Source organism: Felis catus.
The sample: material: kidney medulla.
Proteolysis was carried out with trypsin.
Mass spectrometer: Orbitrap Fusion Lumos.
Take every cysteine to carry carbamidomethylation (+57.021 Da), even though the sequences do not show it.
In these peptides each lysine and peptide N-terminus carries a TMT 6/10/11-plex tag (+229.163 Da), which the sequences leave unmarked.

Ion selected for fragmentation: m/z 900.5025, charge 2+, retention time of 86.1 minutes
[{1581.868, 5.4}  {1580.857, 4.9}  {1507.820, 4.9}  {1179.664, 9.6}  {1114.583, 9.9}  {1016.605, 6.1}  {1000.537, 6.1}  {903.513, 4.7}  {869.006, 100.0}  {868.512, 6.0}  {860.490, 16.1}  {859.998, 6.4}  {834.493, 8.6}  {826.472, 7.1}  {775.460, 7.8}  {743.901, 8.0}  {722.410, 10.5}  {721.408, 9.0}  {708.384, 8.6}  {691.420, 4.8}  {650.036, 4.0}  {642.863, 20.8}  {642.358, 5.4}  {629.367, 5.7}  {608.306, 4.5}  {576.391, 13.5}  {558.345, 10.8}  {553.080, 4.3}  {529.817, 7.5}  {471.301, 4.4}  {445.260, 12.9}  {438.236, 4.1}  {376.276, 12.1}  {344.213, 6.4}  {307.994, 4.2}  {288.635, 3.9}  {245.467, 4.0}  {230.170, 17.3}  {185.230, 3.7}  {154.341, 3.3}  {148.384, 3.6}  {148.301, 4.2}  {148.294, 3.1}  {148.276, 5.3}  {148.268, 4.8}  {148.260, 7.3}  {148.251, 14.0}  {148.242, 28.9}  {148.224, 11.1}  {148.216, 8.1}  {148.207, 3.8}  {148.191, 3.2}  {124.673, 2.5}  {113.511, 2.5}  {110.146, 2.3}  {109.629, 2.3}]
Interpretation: NTLYLQM(ox)DSLK - very strong
Modifications: oxidation on M7 | Elemental formula: C74[13C]8H136N16[15N]2O24S | Calculated mass: 1798.9905 Da | Error: -0.0 ppm | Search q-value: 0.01 | Neutral mass: 1798.990 Da
Interpreted peaks: 230.170 -> cleaved tag | 344.213 -> b1 | 376.276 -> y1 | 445.260 -> b2 | 558.345 -> b3 | 576.391 -> y3 | 691.420 -> y4 | 721.408 -> b4 | 834.493 -> b5